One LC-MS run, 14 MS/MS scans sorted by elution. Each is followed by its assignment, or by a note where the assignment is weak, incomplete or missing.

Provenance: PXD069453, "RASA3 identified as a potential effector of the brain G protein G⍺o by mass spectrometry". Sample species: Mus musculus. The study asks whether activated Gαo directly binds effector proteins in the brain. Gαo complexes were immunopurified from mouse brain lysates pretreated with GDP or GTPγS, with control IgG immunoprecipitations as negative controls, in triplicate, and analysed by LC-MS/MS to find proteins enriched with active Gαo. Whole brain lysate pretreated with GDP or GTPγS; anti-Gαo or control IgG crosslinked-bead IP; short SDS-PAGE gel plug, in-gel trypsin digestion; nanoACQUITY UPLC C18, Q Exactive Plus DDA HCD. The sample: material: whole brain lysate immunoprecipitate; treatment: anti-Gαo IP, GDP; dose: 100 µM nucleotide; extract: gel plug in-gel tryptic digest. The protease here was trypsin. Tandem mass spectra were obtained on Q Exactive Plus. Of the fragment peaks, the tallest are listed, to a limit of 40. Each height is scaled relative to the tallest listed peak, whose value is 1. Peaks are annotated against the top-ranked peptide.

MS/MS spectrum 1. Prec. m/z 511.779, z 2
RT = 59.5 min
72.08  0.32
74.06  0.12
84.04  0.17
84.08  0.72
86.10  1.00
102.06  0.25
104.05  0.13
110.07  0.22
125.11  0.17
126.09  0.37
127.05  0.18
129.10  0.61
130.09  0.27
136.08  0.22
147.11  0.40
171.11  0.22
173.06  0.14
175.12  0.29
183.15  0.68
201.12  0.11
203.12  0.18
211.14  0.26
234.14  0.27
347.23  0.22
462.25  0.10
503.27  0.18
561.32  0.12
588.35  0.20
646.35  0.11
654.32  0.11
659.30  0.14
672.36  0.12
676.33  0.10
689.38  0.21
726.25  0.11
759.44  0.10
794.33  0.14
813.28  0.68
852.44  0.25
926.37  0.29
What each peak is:
m/z 86.10: Imm-L/I
m/z 84.08: Imm-K-NH3
m/z 129.10: y1-H2O
m/z 147.11: y1
m/z 72.08: Imm-V
m/z 234.14: y2
m/z 130.09: y1-NH3
m/z 852.44: y7
m/z 171.11: b1
m/z 136.08: Imm-Y
m/z 347.23: y3
m/z 689.38: y6
m/z 503.27: prec-NH3^2+
m/z 84.04: Imm-Q-NH3
m/z 659.30: b5-NH3
m/z 561.32: y5
m/z 672.36: y6-NH3
m/z 676.33: b5
m/z 462.25: y4
Shortlist:
1) [+42.0106]-KYQVDLSK, fairly high
Chemical formula: C46H75N11O15 | Matched intensity: 54% | Measured neutral mass: 1021.543 Da

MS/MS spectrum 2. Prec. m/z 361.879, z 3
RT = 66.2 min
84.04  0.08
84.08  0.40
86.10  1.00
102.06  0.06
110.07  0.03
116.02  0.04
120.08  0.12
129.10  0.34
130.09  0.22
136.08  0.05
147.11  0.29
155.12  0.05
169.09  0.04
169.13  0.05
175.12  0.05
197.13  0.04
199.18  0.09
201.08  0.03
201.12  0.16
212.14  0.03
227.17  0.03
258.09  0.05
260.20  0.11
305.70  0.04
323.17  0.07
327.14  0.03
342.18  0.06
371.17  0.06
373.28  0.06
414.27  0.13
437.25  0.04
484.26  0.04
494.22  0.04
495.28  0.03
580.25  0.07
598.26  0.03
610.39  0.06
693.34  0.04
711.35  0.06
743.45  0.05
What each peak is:
m/z 86.10: Imm-L/I
m/z 84.08: Imm-K-NH3
m/z 129.10: y1-H2O
m/z 147.11: y1
m/z 130.09: y1-NH3
m/z 260.20: y2
m/z 199.18: internal II-CO
m/z 84.04: Imm-E-H2O
m/z 580.25: b5-H2O
m/z 323.17: b3-H2O
m/z 102.06: Imm-E
m/z 373.28: y3
m/z 371.17: internal PC[+57.0215]I
m/z 711.35: b6
m/z 258.09: internal PC[+57.0215]
m/z 743.45: y6
m/z 693.34: b6-H2O
m/z 484.26: internal PC[+57.0215]II
m/z 227.17: internal II
m/z 598.26: b5
Shortlist:
1) [+26.0157]-EGKPC[+57.0215]IIIK, medium
Measured neutral mass: 1082.615 Da

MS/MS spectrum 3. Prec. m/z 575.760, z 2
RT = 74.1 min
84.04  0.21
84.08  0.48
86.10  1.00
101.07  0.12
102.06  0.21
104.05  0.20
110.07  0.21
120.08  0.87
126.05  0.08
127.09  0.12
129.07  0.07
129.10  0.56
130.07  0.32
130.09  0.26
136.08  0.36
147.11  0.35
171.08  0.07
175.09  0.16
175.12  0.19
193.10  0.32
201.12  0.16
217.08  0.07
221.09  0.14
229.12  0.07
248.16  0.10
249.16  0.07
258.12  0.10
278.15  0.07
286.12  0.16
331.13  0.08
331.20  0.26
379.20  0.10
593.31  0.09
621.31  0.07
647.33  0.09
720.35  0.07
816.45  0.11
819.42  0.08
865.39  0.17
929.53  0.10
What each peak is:
m/z 86.10: Imm-L/I
m/z 129.10: y1-H2O
m/z 84.08: Imm-K-NH3
m/z 147.11: y1
m/z 130.07: a1
m/z 130.09: y1-NH3
m/z 84.04: Imm-E-H2O
m/z 102.06: Imm-E
m/z 104.05: Imm-M
m/z 865.39: y7
m/z 286.12: b2
m/z 101.07: Imm-Q
m/z 248.16: y2
m/z 379.20: y3
m/z 258.12: a2
Shortlist:
1) [+26.0157]-MQEDIEMTK, fairly high
Matched intensity: 52% | Measured neutral mass: 1149.505 Da

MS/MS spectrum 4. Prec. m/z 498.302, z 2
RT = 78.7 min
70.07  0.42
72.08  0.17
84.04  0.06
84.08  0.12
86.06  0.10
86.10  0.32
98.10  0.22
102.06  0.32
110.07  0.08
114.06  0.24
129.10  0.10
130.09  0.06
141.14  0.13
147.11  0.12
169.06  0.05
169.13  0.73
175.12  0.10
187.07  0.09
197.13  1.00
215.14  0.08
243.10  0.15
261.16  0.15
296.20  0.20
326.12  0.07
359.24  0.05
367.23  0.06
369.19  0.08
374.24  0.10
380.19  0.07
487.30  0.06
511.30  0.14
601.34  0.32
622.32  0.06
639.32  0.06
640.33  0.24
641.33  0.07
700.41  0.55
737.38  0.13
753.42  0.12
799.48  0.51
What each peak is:
m/z 197.13: b2
m/z 169.13: a2
m/z 700.41: y6
m/z 799.48: y7
m/z 601.34: y5
m/z 86.10: Imm-L/I
m/z 98.10: a1
m/z 296.20: b3
m/z 72.08: Imm-V
m/z 175.12: y1
m/z 84.04: Imm-Q-NH3
m/z 487.30: y4
m/z 359.24: y3
Shortlist:
1) [+26.0157]-VAVVNQIAR, medium
Measured neutral mass: 994.589 Da

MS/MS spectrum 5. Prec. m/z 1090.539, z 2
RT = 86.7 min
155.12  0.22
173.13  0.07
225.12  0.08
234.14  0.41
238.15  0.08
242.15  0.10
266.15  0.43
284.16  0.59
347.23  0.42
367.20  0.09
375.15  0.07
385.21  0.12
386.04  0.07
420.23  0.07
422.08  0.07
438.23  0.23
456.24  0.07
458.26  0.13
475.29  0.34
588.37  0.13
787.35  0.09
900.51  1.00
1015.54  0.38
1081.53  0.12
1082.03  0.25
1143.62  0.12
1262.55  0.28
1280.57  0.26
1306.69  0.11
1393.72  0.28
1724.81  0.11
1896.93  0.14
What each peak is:
m/z 900.51: y8
m/z 284.16: b2
m/z 266.15: b2-H2O
m/z 347.23: y3
m/z 234.14: y2
m/z 1015.54: y9
m/z 475.29: y4
m/z 1262.55: b11-H2O
m/z 1393.72: y12
m/z 1280.57: b11
m/z 1082.03: prec-NH3^2+
m/z 438.23: b4-H2O
m/z 1896.93: y17
m/z 458.26: y4-NH3
m/z 588.37: y5
m/z 1143.62: y10
m/z 385.21: b3
m/z 1081.53: prec-H2O^2+
m/z 1306.69: y11
m/z 1724.81: y15
m/z 242.15: internal IQ
m/z 367.20: b3-H2O
m/z 787.35: b7
m/z 375.15: internal TASD
m/z 456.24: b4
Shortlist:
1) [+42.0106]-LQTASDESYKDPTNIQLSK, fairly high
Chemical formula: C93H150N24O36 | Matched intensity: 91% | Measured neutral mass: 2179.063 Da

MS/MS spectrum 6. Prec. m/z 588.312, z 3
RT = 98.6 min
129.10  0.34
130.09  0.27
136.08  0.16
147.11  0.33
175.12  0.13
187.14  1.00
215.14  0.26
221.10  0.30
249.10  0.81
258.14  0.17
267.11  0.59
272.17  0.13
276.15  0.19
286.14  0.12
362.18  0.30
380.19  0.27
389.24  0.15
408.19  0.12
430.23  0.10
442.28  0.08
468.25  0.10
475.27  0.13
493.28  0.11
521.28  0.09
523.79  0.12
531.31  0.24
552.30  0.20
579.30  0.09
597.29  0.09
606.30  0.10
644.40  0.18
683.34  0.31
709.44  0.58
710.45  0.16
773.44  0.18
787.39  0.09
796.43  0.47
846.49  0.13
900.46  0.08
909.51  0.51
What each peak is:
m/z 187.14: a2
m/z 709.44: y7
m/z 215.14: b2
m/z 175.12: y1
m/z 846.49: y8
m/z 272.17: y2
m/z 442.28: y4
Shortlist:
1) TLEGQLM[+15.9949]QHPGLGIPR, fairly high
Chemical formula: C76H127N23O23S | Matched intensity: 24% | Measured neutral mass: 1761.914 Da

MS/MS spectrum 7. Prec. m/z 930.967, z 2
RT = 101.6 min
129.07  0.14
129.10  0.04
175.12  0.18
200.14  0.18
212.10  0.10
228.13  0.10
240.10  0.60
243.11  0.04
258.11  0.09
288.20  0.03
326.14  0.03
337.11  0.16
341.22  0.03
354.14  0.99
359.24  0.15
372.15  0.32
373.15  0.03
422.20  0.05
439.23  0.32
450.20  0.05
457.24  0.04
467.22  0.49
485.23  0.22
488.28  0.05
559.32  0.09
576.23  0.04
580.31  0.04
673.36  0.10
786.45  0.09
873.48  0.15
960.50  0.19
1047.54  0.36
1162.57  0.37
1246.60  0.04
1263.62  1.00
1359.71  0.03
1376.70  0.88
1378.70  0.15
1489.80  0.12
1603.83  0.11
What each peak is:
m/z 1263.62: y12
m/z 354.14: b3-H2O
m/z 1376.70: y13
m/z 240.10: b2-H2O
m/z 467.22: b4-H2O
m/z 1162.57: y11
m/z 1047.54: y10
m/z 372.15: b3
m/z 485.23: b4
m/z 960.50: y9
m/z 200.14: internal NI-CO
m/z 175.12: y1
m/z 359.24: y3
m/z 873.48: y8
m/z 1489.80: y14
m/z 1603.83: y15
m/z 673.36: y6
m/z 228.13: internal NI
m/z 786.45: y7
m/z 258.11: b2
m/z 559.32: y5
m/z 488.28: y4
m/z 1246.60: y12-NH3
m/z 457.24: a4
m/z 580.31: b5-H2O
m/z 243.11: internal QN
m/z 341.22: internal NII
m/z 288.20: y2
Shortlist:
1) [+42.0106]-SQNIITDSSSLNAEAIR, fairly high
Chemical formula: C76H129N23O31 | Matched intensity: 86% | Measured neutral mass: 1859.919 Da

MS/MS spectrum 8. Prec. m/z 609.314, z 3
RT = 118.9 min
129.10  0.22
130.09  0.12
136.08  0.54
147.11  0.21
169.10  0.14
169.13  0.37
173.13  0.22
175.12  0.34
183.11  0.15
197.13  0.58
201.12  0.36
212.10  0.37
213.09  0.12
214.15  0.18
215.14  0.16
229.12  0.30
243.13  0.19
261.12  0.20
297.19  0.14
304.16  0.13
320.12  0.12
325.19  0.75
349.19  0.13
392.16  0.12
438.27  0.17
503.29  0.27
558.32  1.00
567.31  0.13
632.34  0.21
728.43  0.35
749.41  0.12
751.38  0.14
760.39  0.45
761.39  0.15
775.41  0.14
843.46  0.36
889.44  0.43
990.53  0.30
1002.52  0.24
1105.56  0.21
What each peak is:
m/z 325.19: b3
m/z 197.13: b2
m/z 760.39: y6
m/z 889.44: y7
m/z 169.13: a2
m/z 175.12: y1
m/z 503.29: y4
m/z 1002.52: y8
m/z 632.34: y5
m/z 243.13: internal LE
m/z 438.27: b4
m/z 215.14: internal LE-CO
m/z 751.38: y12^2+
m/z 297.19: a3
m/z 304.16: y2
m/z 567.31: b5
Shortlist:
1) [+26.0157]-IGQLEEQLEQEAKER, fairly high
Matched intensity: 44% | Measured neutral mass: 1824.920 Da

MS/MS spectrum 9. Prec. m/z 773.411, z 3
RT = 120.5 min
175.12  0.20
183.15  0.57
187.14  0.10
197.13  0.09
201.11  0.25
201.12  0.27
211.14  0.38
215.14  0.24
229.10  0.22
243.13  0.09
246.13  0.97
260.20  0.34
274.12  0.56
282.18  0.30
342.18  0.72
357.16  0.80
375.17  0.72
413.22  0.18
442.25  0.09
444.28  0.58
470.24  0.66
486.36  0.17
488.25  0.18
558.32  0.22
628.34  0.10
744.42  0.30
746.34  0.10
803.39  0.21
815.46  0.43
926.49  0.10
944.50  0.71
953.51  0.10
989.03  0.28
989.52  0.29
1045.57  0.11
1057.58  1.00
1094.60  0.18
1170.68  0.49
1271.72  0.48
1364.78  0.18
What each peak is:
m/z 342.18: b3
m/z 944.50: y17-H2O^2+
m/z 260.20: y2
m/z 282.18: internal PLA
m/z 989.03: y18^2+
m/z 201.11: a2
m/z 229.10: b2
m/z 1364.78: y12
m/z 413.22: b4
m/z 486.36: y4
m/z 1045.57: y19^2+
m/z 953.51: y17^2+
m/z 187.14: y3^2+
Shortlist:
1) MPLATSTDHGHN[+0.9840]LQTVQLLIK, low
2) MPLATSTDHGHNLQ[+0.9840]TVQLLIK, very low
3) MPLATSTDHGHNLQTVQ[+0.9840]LLIK, very low
The peaks do not settle the modification site.
Measured neutral mass: 2317.211 Da

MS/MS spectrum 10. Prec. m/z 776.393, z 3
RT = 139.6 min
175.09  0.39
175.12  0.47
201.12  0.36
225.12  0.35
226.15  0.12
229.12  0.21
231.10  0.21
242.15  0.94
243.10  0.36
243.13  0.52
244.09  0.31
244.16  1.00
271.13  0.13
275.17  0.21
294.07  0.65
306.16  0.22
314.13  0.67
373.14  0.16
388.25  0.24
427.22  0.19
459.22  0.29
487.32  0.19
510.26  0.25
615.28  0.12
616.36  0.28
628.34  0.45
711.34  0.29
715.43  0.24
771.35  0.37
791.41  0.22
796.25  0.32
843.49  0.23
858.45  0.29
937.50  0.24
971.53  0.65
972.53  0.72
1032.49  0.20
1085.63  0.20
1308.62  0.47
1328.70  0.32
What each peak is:
m/z 244.16: y4^2+
m/z 972.53: y8
m/z 314.13: b3
m/z 771.35: b7
m/z 243.10: b2
m/z 1328.70: y12
m/z 244.09: internal GAD
m/z 616.36: y5
m/z 510.26: b5-H2O
m/z 388.25: y3
m/z 715.43: y6
m/z 843.49: y7
m/z 275.17: y2
m/z 1085.63: y9
m/z 487.32: y4
m/z 427.22: b4
Shortlist:
1) [+42.0106]-EAALTNEEVGADLEQVEVLQK, fairly high
Chemical formula: C99H163N25O39 | Matched intensity: 41% | Measured neutral mass: 2326.157 Da

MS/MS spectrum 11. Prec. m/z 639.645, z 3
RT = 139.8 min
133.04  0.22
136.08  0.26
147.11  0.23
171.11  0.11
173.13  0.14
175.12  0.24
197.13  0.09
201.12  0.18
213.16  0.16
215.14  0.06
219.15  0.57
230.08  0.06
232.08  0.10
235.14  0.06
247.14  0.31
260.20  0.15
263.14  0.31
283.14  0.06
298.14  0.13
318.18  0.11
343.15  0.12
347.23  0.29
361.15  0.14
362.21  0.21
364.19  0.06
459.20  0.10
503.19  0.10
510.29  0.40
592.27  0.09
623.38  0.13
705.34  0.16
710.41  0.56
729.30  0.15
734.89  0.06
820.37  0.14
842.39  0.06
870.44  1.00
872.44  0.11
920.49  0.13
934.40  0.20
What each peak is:
m/z 870.44: y7
m/z 219.15: a2
m/z 710.41: y6
m/z 510.29: y4
m/z 247.14: b2
m/z 347.23: y3
m/z 136.08: Imm-Y
m/z 147.11: y1
m/z 133.04: Imm-C(cam)
m/z 934.40: b9
m/z 201.12: internal SI
m/z 705.34: b7
m/z 260.20: y2
m/z 361.15: internal IC[+57.0215]S
m/z 173.13: internal SI-CO
m/z 820.37: b8
m/z 623.38: y5
m/z 318.18: b3
m/z 171.11: internal VA
m/z 503.19: internal DNIC[+57.0215]
m/z 232.08: internal AC[+57.0215]
m/z 364.19: internal SIY
m/z 230.08: internal DN
Shortlist:
1) FVAC[+57.0215]GGLDNIC[+57.0215]SIYSLK, high
Chemical formula: C84H133N21O26S2 | Matched intensity: 72% | Measured neutral mass: 1915.913 Da

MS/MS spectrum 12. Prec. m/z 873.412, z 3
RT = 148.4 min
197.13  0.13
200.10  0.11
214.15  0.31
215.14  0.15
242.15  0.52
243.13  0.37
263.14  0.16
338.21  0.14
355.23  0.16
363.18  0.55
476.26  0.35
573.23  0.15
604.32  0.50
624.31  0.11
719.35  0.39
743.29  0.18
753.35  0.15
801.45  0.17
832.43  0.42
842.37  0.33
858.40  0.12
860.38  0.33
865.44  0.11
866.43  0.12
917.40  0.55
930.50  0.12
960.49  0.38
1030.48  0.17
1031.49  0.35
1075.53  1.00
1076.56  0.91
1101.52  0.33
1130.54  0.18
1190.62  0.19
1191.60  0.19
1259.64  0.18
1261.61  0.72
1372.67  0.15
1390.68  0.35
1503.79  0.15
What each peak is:
m/z 363.18: y3
m/z 917.40: b8
m/z 242.15: internal QL
m/z 604.32: y5
m/z 832.43: y7
m/z 719.35: y6
m/z 960.49: y8
m/z 476.26: y4
m/z 860.38: b7
m/z 842.37: b7-H2O
m/z 1101.52: b10
m/z 214.15: internal QL-CO
m/z 743.29: b6-H2O
m/z 1030.48: b9
m/z 573.23: b4
m/z 200.10: internal AQ
Shortlist:
1) [+42.0106]-YTEHSTVGLAQQWDQLDQLGMR, fairly high
Chemical formula: C113H172N32O38S | Matched intensity: 47% | Measured neutral mass: 2617.214 Da

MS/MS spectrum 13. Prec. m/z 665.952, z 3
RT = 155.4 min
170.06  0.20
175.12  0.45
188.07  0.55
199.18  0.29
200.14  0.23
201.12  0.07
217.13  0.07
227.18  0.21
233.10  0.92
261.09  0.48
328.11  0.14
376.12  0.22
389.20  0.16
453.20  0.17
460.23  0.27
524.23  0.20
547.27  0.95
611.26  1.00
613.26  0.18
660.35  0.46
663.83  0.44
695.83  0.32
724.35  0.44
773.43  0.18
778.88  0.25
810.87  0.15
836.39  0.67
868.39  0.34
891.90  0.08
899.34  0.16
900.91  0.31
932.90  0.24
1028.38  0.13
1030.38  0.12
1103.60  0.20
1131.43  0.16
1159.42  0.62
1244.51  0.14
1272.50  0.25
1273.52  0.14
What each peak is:
m/z 611.26: y5
m/z 547.27: y5-CH4SO
m/z 233.10: a2
m/z 836.39: y15-CH4SO^2+
m/z 1159.42: b10
m/z 261.09: b2
m/z 660.35: y6-CH4SO
m/z 175.12: y1
m/z 724.35: y6
m/z 663.83: y12-CH4SO^2+
m/z 868.39: y15^2+
m/z 695.83: y12^2+
m/z 199.18: internal LL-CO
m/z 460.23: y4-CH4SO
m/z 778.88: y14-CH4SO^2+
m/z 376.12: b3
m/z 227.18: internal LL
m/z 524.23: y4
m/z 773.43: y7-CH4SO
m/z 453.20: y3
m/z 1131.43: a10
m/z 389.20: y3-CH4SO
m/z 810.87: y14^2+
m/z 201.12: internal LS
Shortlist:
1) MEDTEPFSAELLSAMM[+15.9949]R and a sodium ion in place of a proton (+21.982 Da), position not fixed by the fragments, low
2) MEDTEPFSAELLSAM[+15.9949]MR, carrying a sodium ion in place of a proton (+21.982 Da) at an undetermined site, very low
The peaks do not settle the modification site.
Measured neutral mass: 1994.834 Da

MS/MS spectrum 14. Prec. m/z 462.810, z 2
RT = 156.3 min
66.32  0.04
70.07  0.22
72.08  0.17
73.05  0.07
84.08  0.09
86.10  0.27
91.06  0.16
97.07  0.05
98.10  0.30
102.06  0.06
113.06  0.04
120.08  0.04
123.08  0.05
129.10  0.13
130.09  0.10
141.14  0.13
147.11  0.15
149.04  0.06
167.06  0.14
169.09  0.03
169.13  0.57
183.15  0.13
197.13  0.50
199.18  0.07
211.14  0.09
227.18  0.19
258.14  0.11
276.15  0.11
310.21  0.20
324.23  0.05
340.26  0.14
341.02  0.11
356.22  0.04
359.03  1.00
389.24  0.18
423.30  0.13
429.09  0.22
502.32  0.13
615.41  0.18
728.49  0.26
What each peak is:
m/z 169.13: a2
m/z 197.13: b2
m/z 98.10: a1
m/z 86.10: Imm-L/I
m/z 728.49: y6
m/z 310.21: b3
m/z 227.18: internal LL
m/z 389.24: y3
m/z 615.41: y5
m/z 72.08: Imm-V
m/z 147.11: y1
m/z 340.26: internal LLL
m/z 129.10: y1-H2O
m/z 423.30: b4
m/z 502.32: y4
m/z 276.15: y2
m/z 258.14: y2-H2O
m/z 130.09: y1-NH3
m/z 84.08: Imm-K-NH3
m/z 199.18: internal LL-CO
m/z 102.06: Imm-E
m/z 356.22: internal LLE
Shortlist:
1) [+26.0157]-VALLLLEK, fairly high
Matched intensity: 61% | Measured neutral mass: 923.605 Da